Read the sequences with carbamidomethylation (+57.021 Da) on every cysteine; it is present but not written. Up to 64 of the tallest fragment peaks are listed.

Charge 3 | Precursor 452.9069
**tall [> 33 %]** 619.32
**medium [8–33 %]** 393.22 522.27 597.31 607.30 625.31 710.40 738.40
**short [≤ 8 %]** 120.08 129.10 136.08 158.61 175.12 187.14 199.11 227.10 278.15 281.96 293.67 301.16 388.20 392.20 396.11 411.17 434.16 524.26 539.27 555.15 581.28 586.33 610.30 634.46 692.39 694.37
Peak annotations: [(175.12, "y1 +R"), (393.22, "y3 +AF"), (522.27, "y4 +E"), (619.32, "y5 +P"), (524.26, "b4"), (625.31, "b5 +T"), (738.40, "b6 +I"), (301.16, "y5-H2O^2"), (607.30, "b5-H2O"), (597.31, "a5"), (710.40, "a6"), (199.11, "PE-CO internal"), (227.10, "PE internal"), (120.08, "imm. F"), (136.08, "imm. Y")]
Ranking: {"YRGFTIPEAFR": 0.99}
PTMs: none
Chemical formula: C64H93N17O16
Error: +0.2 ppm
Explained intensity: 81%
Cleavages seen: 6 of 10
Protein match: Chloride intracellular channel protein 1 (CLIC1, O00299)
Protein positions: 194-204
Species: Homo sapiens
Measured neutral mass: 1355.699 Da
Order taken from the database: Y1-F4, A9-F10

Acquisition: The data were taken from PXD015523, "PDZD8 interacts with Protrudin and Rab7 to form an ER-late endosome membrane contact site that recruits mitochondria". Organism(s): Homo sapiens. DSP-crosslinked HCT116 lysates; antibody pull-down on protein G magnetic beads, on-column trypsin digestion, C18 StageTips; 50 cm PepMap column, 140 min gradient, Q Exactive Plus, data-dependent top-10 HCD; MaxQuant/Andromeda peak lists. Sample details: strain: HCT116; material: cells; treatment: DSP crosslinking; extract: immunoprecipitation, on-bead tryptic digest. The protease here was trypsin. Acquisition instrument: Q Exactive Plus. Fragment m/z values are singly charged equivalents where a charge could be assigned, and as recorded otherwise.